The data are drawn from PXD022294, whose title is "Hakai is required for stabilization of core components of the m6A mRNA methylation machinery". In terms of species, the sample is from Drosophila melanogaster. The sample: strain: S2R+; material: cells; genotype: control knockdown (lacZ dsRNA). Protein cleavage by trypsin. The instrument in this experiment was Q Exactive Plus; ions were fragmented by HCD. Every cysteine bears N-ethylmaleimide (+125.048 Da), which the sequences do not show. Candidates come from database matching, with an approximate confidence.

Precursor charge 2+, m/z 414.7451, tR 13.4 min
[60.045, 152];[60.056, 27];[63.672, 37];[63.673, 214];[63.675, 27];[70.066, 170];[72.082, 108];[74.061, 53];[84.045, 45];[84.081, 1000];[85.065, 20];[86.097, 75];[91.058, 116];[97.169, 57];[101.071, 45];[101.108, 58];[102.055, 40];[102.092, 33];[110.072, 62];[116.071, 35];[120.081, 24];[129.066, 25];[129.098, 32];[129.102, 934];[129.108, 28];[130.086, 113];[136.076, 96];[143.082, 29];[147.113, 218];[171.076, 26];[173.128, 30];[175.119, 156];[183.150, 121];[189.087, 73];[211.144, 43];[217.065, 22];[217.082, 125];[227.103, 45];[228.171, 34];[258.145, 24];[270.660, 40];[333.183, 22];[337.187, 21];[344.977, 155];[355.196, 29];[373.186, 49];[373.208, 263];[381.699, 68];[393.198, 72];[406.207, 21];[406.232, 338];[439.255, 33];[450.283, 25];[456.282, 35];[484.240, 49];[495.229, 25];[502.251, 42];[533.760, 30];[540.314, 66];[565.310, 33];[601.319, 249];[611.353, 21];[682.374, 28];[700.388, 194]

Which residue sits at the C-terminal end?
The residue is lysine (K).

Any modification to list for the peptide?
No, none to report.

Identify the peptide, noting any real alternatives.
#1 KVVEPEK | 0.99

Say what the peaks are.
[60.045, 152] [unassigned];[60.056, 27] [unassigned];[63.672, 37] [unassigned];[63.673, 214] [unassigned];[63.675, 27] [unassigned];[70.066, 170] [imm P];[72.082, 108] [imm V];[74.061, 53] [unassigned];[84.045, 45] [imm E-H2O];[84.081, 1000] [imm K-NH3];[85.065, 20] [unassigned];[86.097, 75] [unassigned];[91.058, 116] [unassigned];[97.169, 57] [unassigned];[101.071, 45] [unassigned];[101.108, 58] [a1];[102.055, 40] [imm E];[102.092, 33] [unassigned];[110.072, 62] [unassigned];[116.071, 35] [unassigned];[120.081, 24] [unassigned];[129.066, 25] [unassigned];[129.098, 32] [unassigned];[129.102, 934] [y1-H2O];[129.108, 28] [unassigned];[130.086, 113] [y1-NH3];[136.076, 96] [unassigned];[143.082, 29] [unassigned];[147.113, 218] [y1];[171.076, 26] [unassigned];[173.128, 30] [unassigned];[175.119, 156] [unassigned];[183.150, 121] [unassigned];[189.087, 73] [unassigned];[211.144, 43] [b2-NH3];[217.065, 22] [unassigned];[217.082, 125] [unassigned];[227.103, 45] [unassigned];[228.171, 34] [b2];[258.145, 24] [y2-H2O];[270.660, 40] [unassigned];[333.183, 22] [b6-NH3++];[337.187, 21] [unassigned];[344.977, 155] [unassigned];[355.196, 29] [y3-H2O];[373.186, 49] [unassigned];[373.208, 263] [y3];[381.699, 68] [unassigned];[393.198, 72] [unassigned];[406.207, 21] [unassigned];[406.232, 338] [precursor-NH3++];[439.255, 33] [b4-NH3];[450.283, 25] [unassigned];[456.282, 35] [b4];[484.240, 49] [y4-H2O];[495.229, 25] [unassigned];[502.251, 42] [y4];[533.760, 30] [unassigned];[540.314, 66] [unassigned];[565.310, 33] [unassigned];[601.319, 249] [y5];[611.353, 21] [unassigned];[682.374, 28] [b6];[700.388, 194] [y6]

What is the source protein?
Muscle-specific protein 300 kDa, isoform G (Msp300, M9MRJ4), residues 2932 to 2938.

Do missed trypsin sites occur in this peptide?
Missed sites: 1, after K1.